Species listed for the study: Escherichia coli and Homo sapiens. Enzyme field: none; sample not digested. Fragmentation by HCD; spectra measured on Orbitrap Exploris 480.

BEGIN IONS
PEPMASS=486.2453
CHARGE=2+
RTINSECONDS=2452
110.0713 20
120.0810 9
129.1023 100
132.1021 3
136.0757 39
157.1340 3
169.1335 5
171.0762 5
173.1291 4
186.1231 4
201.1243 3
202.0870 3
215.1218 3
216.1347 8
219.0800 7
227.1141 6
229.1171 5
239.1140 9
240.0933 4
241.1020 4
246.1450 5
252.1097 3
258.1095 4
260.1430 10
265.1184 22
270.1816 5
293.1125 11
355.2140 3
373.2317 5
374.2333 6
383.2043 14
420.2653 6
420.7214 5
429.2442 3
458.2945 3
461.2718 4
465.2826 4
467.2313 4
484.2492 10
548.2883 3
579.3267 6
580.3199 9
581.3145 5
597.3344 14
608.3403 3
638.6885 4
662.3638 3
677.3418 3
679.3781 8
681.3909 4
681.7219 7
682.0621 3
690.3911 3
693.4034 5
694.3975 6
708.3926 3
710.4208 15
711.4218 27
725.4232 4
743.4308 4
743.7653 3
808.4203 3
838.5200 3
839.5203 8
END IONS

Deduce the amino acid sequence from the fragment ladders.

A neutral mass of 970.476 Da follows from the precursor at m/z 486.2453 with charge 2+.

Reading from the C-terminal end, the y series starts at water plus a proton (19.018):
y1 132.1021: +113.0843 = L/I
y2 246.1450: +114.0429 = N
y4 461.2718: +215.1268 = perhaps K + S (order unknown)
y5 608.3403: +147.0685 = F
y6 679.3781: +71.0378 = A
y7 808.4203: +129.0422 = E
From the last y ion to the whole peptide (MH+): 163.06 = Y

These steps get as far as YEAF[gap 215.1268]NL, leaving the gaps open. Each L may be isoleucine.

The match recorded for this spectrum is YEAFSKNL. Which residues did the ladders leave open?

Gap 215.1268 -> SK (215.127)
The whole peptide comes to 970.476 Da, against 970.476 measured.

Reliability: 99%
Fragment ions:
ion	m/z
imm. Y	136.0757
a2	265.1184
b2	293.1125
imm. F	120.0810
y6	679.3781
y2	246.1450
y2-NH3	229.1171
y4	461.2718
y1	132.1021
y7	808.4203
y5	608.3403